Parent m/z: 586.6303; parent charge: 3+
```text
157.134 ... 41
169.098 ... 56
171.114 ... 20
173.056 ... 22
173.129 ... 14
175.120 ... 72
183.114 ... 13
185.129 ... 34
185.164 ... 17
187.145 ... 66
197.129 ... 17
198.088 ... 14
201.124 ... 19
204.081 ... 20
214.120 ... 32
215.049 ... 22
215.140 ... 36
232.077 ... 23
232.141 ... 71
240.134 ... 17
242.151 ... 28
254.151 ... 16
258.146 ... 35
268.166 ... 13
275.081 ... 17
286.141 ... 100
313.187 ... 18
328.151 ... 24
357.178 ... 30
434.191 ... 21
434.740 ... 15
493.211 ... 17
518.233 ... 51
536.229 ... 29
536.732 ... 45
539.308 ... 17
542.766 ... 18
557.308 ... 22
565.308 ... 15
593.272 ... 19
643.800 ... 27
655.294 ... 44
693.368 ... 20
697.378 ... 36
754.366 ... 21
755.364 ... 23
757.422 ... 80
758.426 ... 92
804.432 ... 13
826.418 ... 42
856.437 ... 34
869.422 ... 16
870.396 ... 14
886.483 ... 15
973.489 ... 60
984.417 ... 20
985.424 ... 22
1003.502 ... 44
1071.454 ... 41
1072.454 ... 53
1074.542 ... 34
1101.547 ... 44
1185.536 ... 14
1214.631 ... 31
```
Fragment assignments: 175.120 -> y(1); 539.308 -> y(4); 697.378 -> y(6); 826.418 -> y(7); 973.489 -> y(8); 1101.547 -> y(9); 1214.631 -> y(10); 232.077 -> b(2); 542.766 -> y(9)-NH3²⁺; 204.081 -> a(2)
Sequence: AC(cam)GGVVLQFESAHNLR [0.99]
Modifications: carbamidomethylation on C2; Molecular formula: C75H120N24O23S; Theoretical neutral mass: 1756.8679 Da; Precursor mass error: +0.7 ppm; Intensity explained: 18%; Cleavages seen: 8 of 15; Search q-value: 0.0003; Protein's organism: Bombyx mori
Likely also present: DGLALTLSNDVHGNDGR, 3+, precursor 585.29. Ions: 173.056 -> b(2); 232.141 -> y(2); 286.141 -> b(3); 357.178 -> b(4); 518.233 -> y(5); 655.294 -> y(6); 754.366 -> y(7)

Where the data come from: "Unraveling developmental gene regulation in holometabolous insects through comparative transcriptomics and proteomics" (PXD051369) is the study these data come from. The biological source of the sample is Bombyx mori. Sample details: material: whole animal; time: pupa, day 3 post-pupation; stage: pupa. Proteins were cut into peptides with trypsin. Run on Orbitrap Exploris 480, fragmented with HCD.